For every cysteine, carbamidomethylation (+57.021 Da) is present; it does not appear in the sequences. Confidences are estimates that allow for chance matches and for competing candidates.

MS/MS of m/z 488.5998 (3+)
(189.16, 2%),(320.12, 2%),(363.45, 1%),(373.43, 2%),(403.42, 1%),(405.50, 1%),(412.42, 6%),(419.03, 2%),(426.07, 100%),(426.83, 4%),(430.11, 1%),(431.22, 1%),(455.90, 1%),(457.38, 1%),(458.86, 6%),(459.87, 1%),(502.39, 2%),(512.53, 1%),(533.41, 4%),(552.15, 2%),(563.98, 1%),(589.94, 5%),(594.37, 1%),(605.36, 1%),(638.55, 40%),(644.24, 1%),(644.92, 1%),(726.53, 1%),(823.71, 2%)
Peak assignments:
426.07: y11+++
638.55: y11++
412.42: y7++
589.94: y10++
533.41: y9++
502.39: y4
373.43: y3
Proposed sequence: STPLLEPSHEVVR
Confidence: 99%
PTMs: none
Chemical formula: C64H106N18O21
Precursor mass error: -0.3 ppm
Explained intensity: 81%
Bond coverage: 6 of 12

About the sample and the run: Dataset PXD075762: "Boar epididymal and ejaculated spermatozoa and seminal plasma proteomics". The sample under study is from Sus scrofa domesticus. The sample: strain: Pietrain; material: ejaculated spermatozoa; health: mature fertile; fraction: gel band 3; extract: SDS extraction, SDS-PAGE in-gel tryptic digest. Protease used: trypsin. Note that the data were acquired on LTQ Orbitrap Velos with CID fragmentation. Fragment tolerance: 0.5 m/z.